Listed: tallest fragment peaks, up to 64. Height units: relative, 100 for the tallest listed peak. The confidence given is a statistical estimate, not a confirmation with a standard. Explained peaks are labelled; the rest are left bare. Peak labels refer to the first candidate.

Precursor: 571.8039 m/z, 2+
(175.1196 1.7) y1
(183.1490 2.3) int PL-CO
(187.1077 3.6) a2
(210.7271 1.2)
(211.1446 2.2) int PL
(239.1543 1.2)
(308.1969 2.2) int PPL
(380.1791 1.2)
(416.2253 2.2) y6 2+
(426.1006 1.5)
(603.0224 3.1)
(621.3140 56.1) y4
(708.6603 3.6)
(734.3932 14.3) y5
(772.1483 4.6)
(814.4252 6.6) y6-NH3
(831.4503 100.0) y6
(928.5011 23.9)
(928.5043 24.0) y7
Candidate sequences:
1. DVPPLPWYR [0.99]
PTMs: none; Elemental formula: C56H79N13O13; Monoisotopic mass: 1141.5920 Da; Error: +1.1 ppm; Cleavages seen: 5 of 8; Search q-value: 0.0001; Source protein: Transmembrane 9 superfamily member (CHLRE_16g675958v5, A0A2K3CTZ8); Protein positions: 401-409; Stretches of unproven order: D1-V2, P6-Y8

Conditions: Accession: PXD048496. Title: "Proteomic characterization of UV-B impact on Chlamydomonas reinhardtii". organism=Chlamydomonas reinhardtii. Sample details: material: cells, membrane-enriched pellet; treatment: control (UV-B blocked); time: 16 h; medium: High Salt Medium. Digestion of the proteins employed trypsin. Instrument | Q Exactive HF.